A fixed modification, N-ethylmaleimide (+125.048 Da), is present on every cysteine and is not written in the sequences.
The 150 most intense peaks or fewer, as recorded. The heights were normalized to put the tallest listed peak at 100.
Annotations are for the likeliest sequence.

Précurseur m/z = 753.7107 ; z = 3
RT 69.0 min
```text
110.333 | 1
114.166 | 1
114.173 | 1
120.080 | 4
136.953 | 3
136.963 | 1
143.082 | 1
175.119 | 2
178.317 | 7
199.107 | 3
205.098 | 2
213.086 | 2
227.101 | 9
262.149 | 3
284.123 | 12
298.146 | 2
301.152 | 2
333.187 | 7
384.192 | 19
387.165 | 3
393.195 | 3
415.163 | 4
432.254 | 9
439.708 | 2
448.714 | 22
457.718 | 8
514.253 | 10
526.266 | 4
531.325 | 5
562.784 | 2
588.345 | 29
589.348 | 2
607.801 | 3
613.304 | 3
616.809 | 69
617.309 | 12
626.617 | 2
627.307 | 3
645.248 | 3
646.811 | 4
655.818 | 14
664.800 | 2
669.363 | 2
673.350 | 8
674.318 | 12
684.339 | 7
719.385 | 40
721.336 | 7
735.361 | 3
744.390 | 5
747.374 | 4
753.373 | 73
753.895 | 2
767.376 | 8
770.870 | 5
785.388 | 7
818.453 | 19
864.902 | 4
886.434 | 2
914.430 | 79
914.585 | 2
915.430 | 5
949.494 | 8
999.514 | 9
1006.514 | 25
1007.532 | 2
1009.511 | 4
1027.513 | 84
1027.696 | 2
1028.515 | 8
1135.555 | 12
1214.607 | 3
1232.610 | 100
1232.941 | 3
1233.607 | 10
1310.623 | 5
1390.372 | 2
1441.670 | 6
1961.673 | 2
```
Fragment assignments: 175.119 -> y1 +R, 262.149 -> y2 +S, 333.187 -> y3 +A, 432.254 -> y4 +V, 531.325 -> y5 +V, 588.345 -> y6 +G, 719.385 -> y7 +M, 818.453 -> y8 +V, 949.494 -> y9 +M, 1006.514 -> y10 +G, 1135.555 -> y11 +E, 1232.610 -> y12 +P, 616.809 -> y12++, 673.350 -> y13++ +L, 526.266 -> b5, 613.304 -> b6 +S, 684.339 -> b7 +A, 785.388 -> b8 +T, 393.195 -> b8++, 914.430 -> b9 +E, 457.718 -> b9++, 1027.513 -> b10 +L, 562.784 -> b11++ +P, 627.307 -> b12++ +E, 1310.623 -> b13 +G, 655.818 -> b13++, 1441.670 -> b14 +M, 721.336 -> b14++, 770.870 -> b15++ +V, 864.902 -> b17++ +MG, 1214.607 -> y12-H2O, 607.801 -> y12-H2O++, 298.146 -> b6-H2O++, 767.376 -> b8-H2O, 384.192 -> b8-H2O++, 448.714 -> b9-H2O++, 1009.511 -> b10-H2O, 646.811 -> b13-H2O++, 886.434 -> a9, 999.514 -> a10, 199.107 -> int. PE-CO, 227.101 -> int. PE, 284.123 -> int. PEG, 415.163 -> int. PEGM, 589.348 -> y6 isotope, 617.309 -> y12++ isotope, 915.430 -> b9 isotope, 1028.515 -> b10 isotope, 1233.607 -> y12 isotope
Rank 1: RNPSASATELPEGMVMGVVASR
Certainty: 99%
Competing matches: none found
PTMs: none; Molecular formula: C93H159N29O32S2; Monoisotopic mass: 2258.1147 Da; Intensity explained: 81%; Bonds covered: 17 of 21; Precursor neutral mass: 2258.110 Da; Residues whose order the peaks leave open: R1-A5

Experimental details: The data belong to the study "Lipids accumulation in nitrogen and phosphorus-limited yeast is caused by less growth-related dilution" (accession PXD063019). Species in the dataset: Yarrowia lipolytica and Rhodotorula toruloides. Experimental condition: strain: IFO0880; material: cells; method: label-free data-dependent acquisition, Orbitrap Fusion Lumos. The proteins were cleaved with trypsin. MS/MS fragmentation: HCD.